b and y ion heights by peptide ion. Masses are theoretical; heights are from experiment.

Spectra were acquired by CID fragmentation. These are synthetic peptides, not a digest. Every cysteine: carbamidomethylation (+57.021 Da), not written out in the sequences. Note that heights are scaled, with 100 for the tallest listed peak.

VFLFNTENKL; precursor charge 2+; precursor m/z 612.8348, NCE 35
247.1441(57%) b2+|260.1969(8%) y2+|360.2282(35%) b3+|374.2398(12%) y3+|489.7664(18%) y8++
503.2824(9%) y4+|507.2966(22%) b4+|547.2875(58%) b9++|563.3006(10%) y9++|604.3301(76%) y5+
621.3395(10%) b5+|718.3730(46%) y6+|722.3872(7%) b6+|851.4298(9%) b7+|865.4414(71%) y7+
965.4727(15%) b8+|978.5255(100%) y8+|1093.5676(11%) b9+|1125.5939(5%) y9+

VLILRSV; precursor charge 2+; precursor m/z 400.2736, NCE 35
213.1598(53%) b2+|294.1974(6%) y5++|298.2181(6%) b5++|326.2438(14%) b3+|341.7342(11%) b6++
361.2194(6%) y3+|439.3279(3%) b4+|474.3035(31%) y4+|587.3875(100%) y5+|682.4610(11%) b6+
700.4716(3%) y6+

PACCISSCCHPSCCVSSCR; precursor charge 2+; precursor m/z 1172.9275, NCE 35
509.2137(3%) y4+|602.2425(2%) b5+|689.2745(2%) b6+|768.3127(7%) y6+|828.7938(1%) y13++
872.3099(2%) y14++|918.8243(1%) b15++|928.3434(7%) y7+|936.3372(3%) b8+|1005.8563(2%) b17++
1008.8672(3%) y16++|1015.3754(7%) y8+|1088.8826(12%) y17++|1112.4281(100%) y9+|1124.4011(4%) y18++
1233.4268(53%) b10+|1249.4871(14%) y10+|1330.4795(3%) b11+|1409.5177(10%) y11+|1417.5116(2%) b12+
1569.5483(6%) y12+|1577.5422(3%) b13+|1656.5804(9%) y13+|1743.6124(16%) y14+|1836.6412(6%) b15+
1856.6965(4%) y15+|1923.6733(2%) b16+

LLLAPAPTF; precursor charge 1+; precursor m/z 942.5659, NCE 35
267.1339(1%) y2+|340.2595(2%) b3+|364.1867(36%) y3+|411.2966(4%) b4+|435.2238(3%) y4+
508.3493(5%) b5+|532.2766(100%) y5+|579.3865(32%) b6+|603.3137(30%) y6+|676.4392(4%) b7+
716.3978(12%) y7+|777.4869(42%) b8+|829.4818(2%) y8+

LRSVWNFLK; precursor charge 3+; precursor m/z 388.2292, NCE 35
130.6021(5%) y2++|147.1128(6%) y1+|179.1159(2%) b3++|204.1363(2%) y3++|228.6501(10%) b4++
260.1969(9%) y2+|261.1577(10%) y4++|270.1924(5%) b2+|321.6897(100%) b5++|354.1974(31%) y5++
357.2245(4%) b3+|378.7112(16%) b6++|407.2653(31%) y3+|452.2454(7%) b7++|456.2929(51%) b4+
508.7874(8%) b8++|521.3082(72%) y4+|525.2982(4%) y8++|642.3722(6%) b5+|707.3875(26%) y5+
756.4152(2%) b6+|903.4835(1%) b7+

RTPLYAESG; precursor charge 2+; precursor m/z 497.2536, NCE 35
163.0713(8%) y2+|258.1561(4%) b2+|292.1139(4%) y3+|351.7003(2%) b6++|363.1510(8%) y4+
416.2216(17%) b7++|459.7376(100%) b8++|468.2929(10%) b4+|526.2144(6%) y5+|631.3562(17%) b5+
702.3933(14%) b6+|736.3512(5%) y7+|831.4359(42%) b7+

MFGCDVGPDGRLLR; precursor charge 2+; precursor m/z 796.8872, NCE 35
279.1162(1%) b2+|288.2030(2%) y2+|336.1376(4%) b3+|401.2871(5%) y3+|413.7483(2%) y7++
442.2591(5%) y8++|491.7932(100%) y9++|496.1683(5%) b4+|549.3067(3%) y10++|557.3882(1%) y4+
596.7473(5%) b11++|611.1953(15%) b5+|614.4097(81%) y5+|629.3221(3%) y11++|653.2894(2%) b12++
657.8328(12%) y12++|709.8314(2%) b13++|710.2637(12%) b6+|729.4366(2%) y6+|731.3670(6%) y13++
767.2851(9%) b7+|826.4894(3%) y7+|883.5108(3%) y8+|979.3648(26%) b9+|982.5792(17%) y9+
1097.6062(1%) y10+|1192.4874(3%) b11+|1305.5714(2%) b12+|1418.6555(14%) b13+

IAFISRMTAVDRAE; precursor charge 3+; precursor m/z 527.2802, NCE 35
185.1284(8%) b2+|219.0975(2%) y2+|245.6164(1%) y4++|295.1506(3%) y5++|330.6692(2%) y6++
332.1969(6%) b3+|344.7107(2%) b6++|375.1987(3%) y3+|381.1931(3%) y7++|410.2309(4%) b7++
445.2809(7%) b4+|446.7133(6%) y8++|460.7548(8%) b8++|490.2256(16%) y4+|496.2733(10%) b9++
532.3130(1%) b5+|545.8075(3%) b10++|568.2798(22%) y10++|589.2940(14%) y5+|603.3210(4%) b11++
624.8219(36%) y11++|660.3311(24%) y6+|681.3715(3%) b12++|688.4141(3%) b6+|698.3561(100%) y12++
716.8901(13%) b13++|733.8746(19%) y13++|761.3788(3%) y7+|819.4545(3%) b7+|892.4193(1%) y8+
991.5394(2%) b9+

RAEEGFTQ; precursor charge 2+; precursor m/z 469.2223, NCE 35
147.0764(24%) y1+|228.1455(2%) b2+|248.1241(70%) y2+|357.1881(8%) b3+|395.1925(6%) y3+
396.1878(14%) b7++|452.2140(41%) y4+|486.2307(8%) b4+|543.2521(5%) b5+|581.2566(7%) y5+
690.3206(92%) b6+|710.2991(3%) y6+|791.3682(100%) b7+